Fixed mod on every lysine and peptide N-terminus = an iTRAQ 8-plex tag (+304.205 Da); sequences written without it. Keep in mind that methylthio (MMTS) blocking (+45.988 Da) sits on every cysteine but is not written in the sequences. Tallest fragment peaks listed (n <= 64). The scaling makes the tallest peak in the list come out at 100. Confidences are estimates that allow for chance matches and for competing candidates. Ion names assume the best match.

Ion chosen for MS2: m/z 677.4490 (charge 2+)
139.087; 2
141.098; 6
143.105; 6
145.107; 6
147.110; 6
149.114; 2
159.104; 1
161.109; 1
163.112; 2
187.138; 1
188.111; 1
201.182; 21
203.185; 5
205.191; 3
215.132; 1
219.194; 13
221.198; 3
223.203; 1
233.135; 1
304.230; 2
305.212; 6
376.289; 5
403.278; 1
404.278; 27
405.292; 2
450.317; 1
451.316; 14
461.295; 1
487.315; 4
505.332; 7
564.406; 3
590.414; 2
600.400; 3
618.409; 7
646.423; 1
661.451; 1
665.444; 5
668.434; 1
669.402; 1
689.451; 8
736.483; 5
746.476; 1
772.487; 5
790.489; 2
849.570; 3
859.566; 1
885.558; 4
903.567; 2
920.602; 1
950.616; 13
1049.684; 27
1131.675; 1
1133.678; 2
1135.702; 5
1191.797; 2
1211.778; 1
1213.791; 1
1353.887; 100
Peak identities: y1 (451.32), y2 (564.41), y3 (665.44), y4 (736.48), y5 (849.57), y6 (950.62), b1 (404.28), b2 (505.33), b3 (618.41), b4 (689.45), b5 (790.49), b6 (903.57), b2-H2O (487.32), b3-H2O (600.40), b5-H2O (772.49), b6-H2O (885.56), a1 (376.29), a3 (590.41), a4 (661.45), prec-H2O^2 (668.43), prec (1353.89), intact tag (305.21)
Leading candidate: VTLATLK
How sure: very high, 99%
Lower-ranked matches: none in contention
Precursor mass error: -1.3 ppm | Intensity explained: 63% | Bonds covered: 6 of 6 | From protein: Nucleophosmin (NPM1, P06748) | Protein positions: 74-80 | Protein's organism: Homo sapiens | Precursor neutral mass: 1352.883 Da

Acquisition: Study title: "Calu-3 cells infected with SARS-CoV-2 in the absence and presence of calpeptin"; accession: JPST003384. Sample organism: Homo sapiens. Proteins were proteolysed with trypsin. Recorded on TripleTOF 5600.